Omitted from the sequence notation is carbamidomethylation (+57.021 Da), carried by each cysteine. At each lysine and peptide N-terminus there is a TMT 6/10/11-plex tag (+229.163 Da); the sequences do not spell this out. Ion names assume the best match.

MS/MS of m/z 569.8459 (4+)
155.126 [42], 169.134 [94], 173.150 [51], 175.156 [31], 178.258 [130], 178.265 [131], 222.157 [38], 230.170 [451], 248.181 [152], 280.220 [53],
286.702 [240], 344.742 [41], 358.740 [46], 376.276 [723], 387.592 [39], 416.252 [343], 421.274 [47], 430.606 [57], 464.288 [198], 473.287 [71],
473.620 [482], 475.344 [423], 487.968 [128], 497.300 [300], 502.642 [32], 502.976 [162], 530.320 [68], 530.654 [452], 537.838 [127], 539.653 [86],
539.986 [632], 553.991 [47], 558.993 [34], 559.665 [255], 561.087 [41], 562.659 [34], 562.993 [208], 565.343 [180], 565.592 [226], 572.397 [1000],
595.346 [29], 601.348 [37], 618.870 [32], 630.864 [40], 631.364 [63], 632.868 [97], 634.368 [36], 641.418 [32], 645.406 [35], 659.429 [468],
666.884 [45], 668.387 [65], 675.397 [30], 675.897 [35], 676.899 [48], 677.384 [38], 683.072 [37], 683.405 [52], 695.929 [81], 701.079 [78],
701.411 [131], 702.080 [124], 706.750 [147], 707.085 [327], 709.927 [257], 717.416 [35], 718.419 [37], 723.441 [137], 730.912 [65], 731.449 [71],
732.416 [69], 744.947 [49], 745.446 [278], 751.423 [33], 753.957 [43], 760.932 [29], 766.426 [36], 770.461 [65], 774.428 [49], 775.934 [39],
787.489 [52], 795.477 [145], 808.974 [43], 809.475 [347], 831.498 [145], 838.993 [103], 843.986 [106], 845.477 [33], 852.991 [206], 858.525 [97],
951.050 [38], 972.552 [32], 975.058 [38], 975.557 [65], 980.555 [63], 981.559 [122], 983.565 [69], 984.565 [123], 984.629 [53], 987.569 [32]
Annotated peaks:
376.276 → y(1) +K
475.344 → y(2) +V
572.397 → y(3) +P
286.702 → y(3)^2+
659.429 → y(4) +S
787.489 → y(5) +Q
858.525 → y(6) +A
987.569 → y(7) +E
723.441 → y(9)^2+ +KT
845.477 → y(11)^2+ +ED
358.740 → b(2)^2+ +KE
831.498 → b(3) +D
416.252 → b(3)^2+
645.406 → b(5)^2+ +KT
430.606 → b(5)^3+
709.927 → b(6)^2+ +E
473.620 → b(6)^3+
745.446 → b(7)^2+ +A
497.300 → b(7)^3+
809.475 → b(8)^2+ +Q
539.986 → b(8)^3+
852.991 → b(9)^2+ +S
601.348 → b(10)^3+ +P
951.050 → b(11)^2+ +V
634.368 → b(11)^3+
641.418 → y(4)-H2O
770.461 → y(5)-NH3
701.411 → b(6)-NH3^2+
843.986 → b(9)-H2O^2+
565.343 → precursor-H2O^4+
565.592 → precursor-NH3^4+
230.170 → whole tag
Best match: KEDKTEAQSPVK
Estimated probability: 99%
Mods: only the fixed ones; Molecular formula: C89[13C]16H178N20[15N]4O30; Monoisotopic mass: 2275.3559 Da; Precursor mass error: -0.6 ppm; Explained intensity: 58%; Bonds covered: 10 of 11; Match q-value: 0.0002

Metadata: Sample from Cricetulus griseus. The sample: tmt channels: CHO-K1-IgG cells, CHL-YN-IgG cells, lung tissue (triplicates); fraction: 12. Proteolysis was carried out with trypsin. Recorded with HCD fragmentation (instrument: Orbitrap Fusion Lumos).